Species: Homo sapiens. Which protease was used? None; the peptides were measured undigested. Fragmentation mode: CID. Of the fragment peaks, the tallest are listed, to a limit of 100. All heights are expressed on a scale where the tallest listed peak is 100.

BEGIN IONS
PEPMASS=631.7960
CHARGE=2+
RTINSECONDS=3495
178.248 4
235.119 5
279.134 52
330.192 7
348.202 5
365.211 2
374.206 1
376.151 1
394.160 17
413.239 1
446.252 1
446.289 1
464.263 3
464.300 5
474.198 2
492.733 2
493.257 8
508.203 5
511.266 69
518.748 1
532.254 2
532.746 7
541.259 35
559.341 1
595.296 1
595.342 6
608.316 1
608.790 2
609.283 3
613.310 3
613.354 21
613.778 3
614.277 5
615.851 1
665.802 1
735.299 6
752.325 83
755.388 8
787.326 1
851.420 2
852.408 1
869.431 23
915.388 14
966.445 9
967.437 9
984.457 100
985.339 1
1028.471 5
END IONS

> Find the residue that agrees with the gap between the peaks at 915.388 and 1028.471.
That is a gap of 113.083, so it matches leucine or isoleucine (L/I) (residue mass 113.084).

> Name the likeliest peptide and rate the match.
HPLYPFNDPY [0.99]

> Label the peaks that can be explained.
984.457 (b8), 752.325 (y6), 511.266 (b4), 279.134 (y2), 541.259 (b9^2+), 869.431 (b7), 394.160 (y3), 915.388 (y7), 966.445 (b8-H2O), 967.437 (b8-NH3), 493.257 (b4-H2O), 755.388 (b6), 330.192 (b3-H2O), 532.746 (b9-NH3^2+), 735.299 (y6-NH3), 1028.471 (y8), 235.119 (b2), 348.202 (b3), 508.203 (y4), 474.198 (internal PFND), 532.254 (b9-H2O^2+), 851.420 (b7-H2O), 492.733 (b8^2+), 374.206 (internal PLY), 608.316 (b5), 852.408 (b7-NH3), 376.151 (y3-H2O)

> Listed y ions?
y2, y3, y4, y6, y7 and y8.

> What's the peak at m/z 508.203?
m/z 508.203 = y4; the last 4 residues (NDPY), charge 1+.

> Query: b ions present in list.
b2, b3, b4, b5, b6, b7, b8 and b9.

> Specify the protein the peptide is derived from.
Aldo-keto reductase family 1 member A1 (AKR1A1, P14550), residues 316 to 325.